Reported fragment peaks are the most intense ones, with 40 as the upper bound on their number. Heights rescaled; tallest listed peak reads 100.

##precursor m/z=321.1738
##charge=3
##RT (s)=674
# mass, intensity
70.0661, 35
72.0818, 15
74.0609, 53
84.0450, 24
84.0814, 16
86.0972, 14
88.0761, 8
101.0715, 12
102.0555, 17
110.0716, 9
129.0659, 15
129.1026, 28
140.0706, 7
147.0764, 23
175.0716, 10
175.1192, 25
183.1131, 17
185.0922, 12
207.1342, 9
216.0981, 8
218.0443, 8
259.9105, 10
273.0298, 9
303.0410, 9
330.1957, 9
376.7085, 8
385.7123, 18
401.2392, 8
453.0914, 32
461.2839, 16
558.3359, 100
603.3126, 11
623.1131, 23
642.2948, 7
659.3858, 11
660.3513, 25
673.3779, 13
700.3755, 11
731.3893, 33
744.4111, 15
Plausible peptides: {"SSQTPSAKR": "99%"}
Elemental formula: C38H68N14O15
Precursor error: +0.7 ppm
Matched intensity: 48%
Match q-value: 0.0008
Source protein: Ubiquitin carboxyl-terminal hydrolase 37 (USP37, Q86T82)
Location: 292-300
Taxon: Homo sapiens
Precursor neutral mass: 960.500 Da
Interpreted peaks: y1+ 175.1192 | y4+ 461.2839 | y5+ 558.3359 | y6+ 659.3858 | y6++ 330.1957 | b2+ 175.0716 | y7-NH3++ 385.7123 | a2+ 147.0764 | imm(P) 70.0661 | imm(T) 74.0609 | imm(Q-NH3) 84.0450 | imm(K-NH3) 84.0814 | imm(Q) 101.0715

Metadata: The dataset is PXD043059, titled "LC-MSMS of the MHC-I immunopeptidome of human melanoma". Origin (species): Homo sapiens. Recorded for this sample: extract: MHC class I immunoprecipitated peptides. Sample preparation did not include digestion with a protease. Measured on orbitrap.